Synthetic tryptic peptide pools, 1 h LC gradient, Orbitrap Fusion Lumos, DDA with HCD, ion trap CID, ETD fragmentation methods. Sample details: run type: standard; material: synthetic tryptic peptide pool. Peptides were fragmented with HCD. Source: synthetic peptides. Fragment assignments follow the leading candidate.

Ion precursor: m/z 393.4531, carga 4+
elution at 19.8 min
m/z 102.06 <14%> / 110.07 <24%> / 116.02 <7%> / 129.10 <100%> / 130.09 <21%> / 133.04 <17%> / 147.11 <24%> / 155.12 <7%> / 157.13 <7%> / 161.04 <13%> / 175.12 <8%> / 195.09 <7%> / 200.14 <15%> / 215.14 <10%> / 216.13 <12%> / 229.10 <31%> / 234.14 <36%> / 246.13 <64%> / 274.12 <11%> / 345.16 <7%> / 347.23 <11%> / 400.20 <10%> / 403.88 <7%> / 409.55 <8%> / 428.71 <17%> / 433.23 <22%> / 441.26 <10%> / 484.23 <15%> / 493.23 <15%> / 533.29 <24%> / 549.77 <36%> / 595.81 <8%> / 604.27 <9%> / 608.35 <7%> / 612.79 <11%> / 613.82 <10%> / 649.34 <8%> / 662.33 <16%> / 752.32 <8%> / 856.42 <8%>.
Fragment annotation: [(147.11, "y1"), (234.14, "y2"), (347.23, "y3"), (533.29, "y5"), (662.33, "y6"), (400.20, "y7++"), (856.42, "y8"), (428.71, "y8++"), (493.23, "y9++"), (549.77, "y10++"), (613.82, "y11++"), (409.55, "y11+++"), (649.34, "y12++"), (433.23, "y12+++"), (274.12, "b2"), (345.16, "b3"), (612.79, "b11++"), (129.10, "y1-H2O"), (130.09, "y1-NH3"), (216.13, "y2-H2O"), (484.23, "y9-H2O++"), (604.27, "b11-NH3++"), (133.04, "a1"), (246.13, "a2"), (195.09, "GH internal"), (200.14, "AK internal"), (102.06, "imm E"), (110.07, "imm H")]
First choice: C[Carbamidomethyl]IAKLEGHEGEISK
Estimated probability: 99%
Runners-up: -
Modifications: carbamidomethylation on C1
Molecular formula: C66H111N19O23S
Explained intensity: 82%
Bond coverage: 11 of 13
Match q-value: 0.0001